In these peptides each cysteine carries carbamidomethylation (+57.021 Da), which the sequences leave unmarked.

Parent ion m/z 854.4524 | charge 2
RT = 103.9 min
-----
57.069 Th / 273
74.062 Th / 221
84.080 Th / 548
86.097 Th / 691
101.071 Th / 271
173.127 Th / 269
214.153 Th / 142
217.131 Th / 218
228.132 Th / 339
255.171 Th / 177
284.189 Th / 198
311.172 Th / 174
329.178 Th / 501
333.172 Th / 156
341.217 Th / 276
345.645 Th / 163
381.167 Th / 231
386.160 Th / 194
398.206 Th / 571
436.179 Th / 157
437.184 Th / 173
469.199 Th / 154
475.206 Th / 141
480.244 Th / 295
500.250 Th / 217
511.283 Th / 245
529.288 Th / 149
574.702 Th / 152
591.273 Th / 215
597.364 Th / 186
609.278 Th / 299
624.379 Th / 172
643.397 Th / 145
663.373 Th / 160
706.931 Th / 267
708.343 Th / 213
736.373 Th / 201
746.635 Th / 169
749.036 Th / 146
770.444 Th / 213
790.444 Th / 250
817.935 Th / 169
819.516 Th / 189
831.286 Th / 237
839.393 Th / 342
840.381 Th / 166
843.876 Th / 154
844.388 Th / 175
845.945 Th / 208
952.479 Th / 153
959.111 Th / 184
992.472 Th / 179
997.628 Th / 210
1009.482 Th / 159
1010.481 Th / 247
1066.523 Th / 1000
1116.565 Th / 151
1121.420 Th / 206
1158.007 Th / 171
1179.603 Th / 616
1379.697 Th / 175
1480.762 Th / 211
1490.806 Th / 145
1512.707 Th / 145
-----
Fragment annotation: -
Possible peptides: unassigned
Precursor neutral mass: 1706.890 Da

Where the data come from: Biological source: Morus alba. Sample conditions: material: suspension culture cells; extract: total protein, phenol extraction, tryptic digest. The sample was digested using trypsin. Recorded with CID fragmentation (instrument: 6550 iFunnel Q-TOF LC/MS).